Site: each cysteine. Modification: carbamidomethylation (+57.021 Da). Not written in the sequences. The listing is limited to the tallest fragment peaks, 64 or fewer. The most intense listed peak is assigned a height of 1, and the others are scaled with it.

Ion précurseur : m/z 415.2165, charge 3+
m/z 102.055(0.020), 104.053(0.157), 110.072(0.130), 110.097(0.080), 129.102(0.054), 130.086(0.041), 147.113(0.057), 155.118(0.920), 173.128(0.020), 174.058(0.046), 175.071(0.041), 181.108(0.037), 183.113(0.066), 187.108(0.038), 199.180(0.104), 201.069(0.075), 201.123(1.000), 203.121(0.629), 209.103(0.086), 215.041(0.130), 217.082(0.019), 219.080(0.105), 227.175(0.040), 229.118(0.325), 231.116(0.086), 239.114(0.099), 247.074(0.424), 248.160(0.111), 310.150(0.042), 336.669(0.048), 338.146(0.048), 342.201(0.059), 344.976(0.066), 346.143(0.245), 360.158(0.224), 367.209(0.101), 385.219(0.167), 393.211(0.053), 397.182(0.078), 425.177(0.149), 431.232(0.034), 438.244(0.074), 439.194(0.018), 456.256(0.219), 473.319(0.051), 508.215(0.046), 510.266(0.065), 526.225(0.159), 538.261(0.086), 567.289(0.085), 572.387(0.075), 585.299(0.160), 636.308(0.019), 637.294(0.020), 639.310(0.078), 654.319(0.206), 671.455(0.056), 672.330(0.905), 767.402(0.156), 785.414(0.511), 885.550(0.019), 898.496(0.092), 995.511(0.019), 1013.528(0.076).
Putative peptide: VMDLLSEAHTK
Estimated confidence: 99%
Next best: nothing close
Mods: none
Calculated mass: 1242.6278 Da
Precursor error: -0.1 ppm
Backbone bonds with an ion: 9 of 10
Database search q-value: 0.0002
Measured neutral mass: 1242.628 Da
Order taken from the database: V1-M2
Fragment assignments:
102.055,imm(E)
104.053,imm(M)
110.072,imm(H)
129.102,y1-H2O
130.086,y1-NH3
147.113,y1
173.128,internal LS-CO
181.108,internal AH-CO
183.113,internal LS-H2O
199.180,internal LL-CO
201.123,internal LS
203.121,a2
209.103,internal AH
217.082,internal SE
219.080,internal MD-CO
227.175,internal LL
229.118,internal DL
231.116,b2
239.114,internal HT
247.074,internal MD
248.160,y2
310.150,internal AHT
336.669,y6++
338.146,internal EAH
342.201,internal DLL
346.143,b3
360.158,internal MDL
367.209,y3-H2O
385.219,y3
393.211,y7++
425.177,internal SEAH
438.244,y4-H2O
439.194,internal EAHT
456.256,y4
567.289,y5-H2O
585.299,y5
654.319,y6-H2O
672.330,y6
767.402,y7-H2O
785.414,y7
898.496,y8
995.511,y9-H2O
1013.528,y9

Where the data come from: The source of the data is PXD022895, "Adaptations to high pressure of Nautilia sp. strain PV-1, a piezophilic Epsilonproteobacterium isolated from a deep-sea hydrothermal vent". The sample comes from Nautilia sp. PV-1. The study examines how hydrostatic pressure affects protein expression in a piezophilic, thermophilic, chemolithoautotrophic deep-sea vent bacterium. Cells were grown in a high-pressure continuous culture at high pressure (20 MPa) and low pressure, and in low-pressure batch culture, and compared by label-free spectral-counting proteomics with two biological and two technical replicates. Sample conditions: strain: PV-1; material: cells; genome: NZ_CP026530. Proteins were subjected to digestion with trypsin. The measurements were made on Q Exactive HF.